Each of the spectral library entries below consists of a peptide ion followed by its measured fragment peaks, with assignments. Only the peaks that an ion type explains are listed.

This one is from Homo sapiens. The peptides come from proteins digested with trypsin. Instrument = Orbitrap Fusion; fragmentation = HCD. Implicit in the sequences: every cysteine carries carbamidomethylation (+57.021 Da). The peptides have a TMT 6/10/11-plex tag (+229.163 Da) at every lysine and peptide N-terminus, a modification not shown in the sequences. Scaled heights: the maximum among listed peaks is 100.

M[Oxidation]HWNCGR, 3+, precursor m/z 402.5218
110.071 = 26 H immonium
112.087 = 4 R-NH3 immonium
133.043 = 2 C(cam) immonium
158.092 = 7 y1-NH3
159.092 = 100 W immonium
175.119 = 15 y1
218.059 = 2 int. CG
230.170 = 19 cleaved tag
232.140 = 11 y2
257.636 = 4 b2^2
275.081 = 6 int. NC
338.137 = 10 y5-NH3^2
375.144 = 6 y3-NH3
377.205 = 16 b1
381.189 = 11 precursor-CH4SO^3
392.171 = 28 y3
415.179 = 4 y6^2
450.266 = 58 b2-CH4SO
486.270 = 9 a2
489.187 = 18 y4-NH3
506.214 = 78 y4
514.265 = 19 b2
675.268 = 5 y5-NH3
692.294 = 30 y5
Probability: 0.99

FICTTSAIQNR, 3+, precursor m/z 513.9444
133.043 = 20 C(cam) immonium
158.092 = 3 y1-NH3
159.076 = 4 int. SA
175.119 = 9 y1
230.170 = 5 cleaved tag
242.150 = 3 int. IQ
265.655 = 5 y4^2
272.136 = 6 y2-NH3
289.162 = 10 y2
349.243 = 3 a1
377.238 = 33 b1
399.209 = 3 y3-H2O
400.193 = 9 y3-NH3
417.220 = 43 y3
462.327 = 6 a2
490.323 = 64 b2
530.304 = 52 y4
584.313 = 2 y5-NH3
601.342 = 50 y5
622.357 = 7 a3
650.353 = 40 b3
670.362 = 4 y6-H2O
671.347 = 4 y6-NH3
688.374 = 100 y6
723.407 = 5 a4
733.390 = 16 b4-H2O
751.402 = 22 b4
789.422 = 30 y7
834.438 = 6 b5-H2O
852.452 = 6 b5
890.469 = 12 y8
921.471 = 8 b6-H2O
939.482 = 5 b6
1010.520 = 5 b7
Probability: 0.99

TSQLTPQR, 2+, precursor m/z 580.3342
112.087 = 10 R-NH3 immonium
158.092 = 10 y1-NH3
175.119 = 83 y1
230.170 = 53 cleaved tag
303.223 = 9 a1
331.218 = 24 b1
383.204 = 64 y3-NH3
400.229 = 18 y3
418.250 = 10 b2
501.278 = 8 y4
546.308 = 34 b3
571.327 = 27 precursor-H2O^2
571.828 = 31 precursor-NH3^2
614.366 = 7 y5
631.399 = 6 a4
659.394 = 48 b4
732.444 = 9 a5
742.422 = 19 y6
760.441 = 100 b5
829.453 = 37 y7
957.555 = 7 a7
985.554 = 26 b7
Probability: 0.99